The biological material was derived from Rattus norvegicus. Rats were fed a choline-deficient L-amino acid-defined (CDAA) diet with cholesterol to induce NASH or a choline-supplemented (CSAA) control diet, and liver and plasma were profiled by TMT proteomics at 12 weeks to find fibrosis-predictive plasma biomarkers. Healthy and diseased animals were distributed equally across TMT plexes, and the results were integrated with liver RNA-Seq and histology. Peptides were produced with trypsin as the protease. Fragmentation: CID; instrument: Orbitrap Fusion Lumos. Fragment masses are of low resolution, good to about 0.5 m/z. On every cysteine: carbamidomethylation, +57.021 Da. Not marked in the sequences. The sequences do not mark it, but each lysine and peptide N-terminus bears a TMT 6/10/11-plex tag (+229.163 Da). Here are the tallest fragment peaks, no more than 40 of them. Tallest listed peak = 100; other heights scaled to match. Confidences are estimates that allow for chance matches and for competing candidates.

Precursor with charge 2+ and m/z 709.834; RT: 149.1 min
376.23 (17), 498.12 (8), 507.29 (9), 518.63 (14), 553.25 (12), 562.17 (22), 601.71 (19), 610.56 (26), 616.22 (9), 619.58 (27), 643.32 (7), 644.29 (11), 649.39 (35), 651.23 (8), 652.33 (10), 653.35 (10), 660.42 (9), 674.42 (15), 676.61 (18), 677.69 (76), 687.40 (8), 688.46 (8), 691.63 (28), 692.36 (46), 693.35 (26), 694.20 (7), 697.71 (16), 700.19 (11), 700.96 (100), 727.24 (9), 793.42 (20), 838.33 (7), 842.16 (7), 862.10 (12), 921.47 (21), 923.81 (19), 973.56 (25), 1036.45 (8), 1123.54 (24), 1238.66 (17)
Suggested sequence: TVDFTQDSNY [99%]
PTMs: only the fixed ones
Molecular formula: C59[13C]4H92N13[15N]O23
Backbone bonds with an ion: 5 of 9
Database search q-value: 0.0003
Specificity: one end was not made by the enzyme
Order not shown by the fragments: T1-F4, N9-Y10
Ions assigned:
700.96: p-H2O++
692.36: b(4)+
693.35: b(4)+ isotope
1123.54: b(8)+
921.47: b(6)+
793.42: b(5)+
674.42: b(4)-H2O+
727.24: y(6)+
1036.45: b(7)+
498.12: y(4)+